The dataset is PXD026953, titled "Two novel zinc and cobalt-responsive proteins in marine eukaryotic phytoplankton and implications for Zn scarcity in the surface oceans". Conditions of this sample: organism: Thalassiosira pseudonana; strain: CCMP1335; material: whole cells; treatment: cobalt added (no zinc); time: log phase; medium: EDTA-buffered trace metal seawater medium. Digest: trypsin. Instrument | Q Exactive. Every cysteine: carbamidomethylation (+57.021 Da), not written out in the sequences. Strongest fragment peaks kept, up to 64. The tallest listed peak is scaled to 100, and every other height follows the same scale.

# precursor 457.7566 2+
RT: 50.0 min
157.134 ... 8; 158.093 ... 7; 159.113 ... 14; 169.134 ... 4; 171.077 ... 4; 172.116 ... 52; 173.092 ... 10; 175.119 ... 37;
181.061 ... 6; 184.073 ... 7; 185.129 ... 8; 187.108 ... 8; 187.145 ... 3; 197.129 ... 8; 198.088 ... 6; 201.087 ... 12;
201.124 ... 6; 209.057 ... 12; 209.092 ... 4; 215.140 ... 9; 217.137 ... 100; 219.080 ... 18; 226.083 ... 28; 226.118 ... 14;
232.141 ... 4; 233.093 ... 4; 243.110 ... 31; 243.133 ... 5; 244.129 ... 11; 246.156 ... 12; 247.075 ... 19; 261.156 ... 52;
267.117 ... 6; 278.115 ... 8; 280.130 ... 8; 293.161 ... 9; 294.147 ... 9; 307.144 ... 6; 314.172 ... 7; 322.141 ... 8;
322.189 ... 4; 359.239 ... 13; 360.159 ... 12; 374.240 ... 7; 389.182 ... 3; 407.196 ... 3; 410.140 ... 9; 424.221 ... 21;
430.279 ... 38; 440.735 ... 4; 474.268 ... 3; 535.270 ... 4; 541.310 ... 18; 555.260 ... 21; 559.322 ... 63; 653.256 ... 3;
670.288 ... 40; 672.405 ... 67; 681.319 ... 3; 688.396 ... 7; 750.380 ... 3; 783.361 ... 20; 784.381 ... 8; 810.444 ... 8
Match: NQLEALAR (99%)
Modified residues: none
Molecular formula: C38H67N13O13
Calculated monoisotopic mass: 913.4981 Da
Explained intensity: 33%
Bonds covered: 6 of 7
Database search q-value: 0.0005
Protein match: Plant like protein (THAPSDRAFT_1909, B8BS98)
Fragment assignments:
m/z 158.093: y1-NH3
m/z 175.119: y1
m/z 226.083: b2-NH3
m/z 243.110: b2
m/z 246.156: y2
m/z 314.172: internal LEA
m/z 359.239: y3
m/z 430.279: y4
m/z 541.310: y5-H2O
m/z 559.322: y5
m/z 672.405: y6